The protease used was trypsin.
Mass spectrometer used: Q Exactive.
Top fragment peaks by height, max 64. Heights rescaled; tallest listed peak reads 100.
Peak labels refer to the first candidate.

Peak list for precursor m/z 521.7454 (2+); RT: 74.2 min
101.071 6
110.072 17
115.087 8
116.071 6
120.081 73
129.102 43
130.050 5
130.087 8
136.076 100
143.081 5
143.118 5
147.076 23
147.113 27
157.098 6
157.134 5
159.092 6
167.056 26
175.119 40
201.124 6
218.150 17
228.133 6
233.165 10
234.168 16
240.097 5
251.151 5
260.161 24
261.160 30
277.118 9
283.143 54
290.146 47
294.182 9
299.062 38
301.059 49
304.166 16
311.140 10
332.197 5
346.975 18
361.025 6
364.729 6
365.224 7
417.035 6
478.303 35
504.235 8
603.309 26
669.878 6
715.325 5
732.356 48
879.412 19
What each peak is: 136.076 imm. Y, 120.081 imm. F, 283.143 a2, 732.356 y6, 290.146 y2, 175.119 y1, 603.309 y5, 879.412 y7, 311.140 b2, 277.118 internal-FE, 504.235 y4, 715.325 y6-NH3
Shortlist:
  YFEVVDDR (0.99)
Modified residues: none | Molecular formula: C47H67N11O16 | Calculated mass: 1041.4767 Da | Mass error: -0.5 ppm | Matched intensity: 46% | Bond coverage: 6 of 7 | Source protein: Arf GTPase activating protein (SHCRBa_161_F21_F_40, A0A059Q0N7) | Location: 199-206 | Order not fixed by the main ion series: V5-D6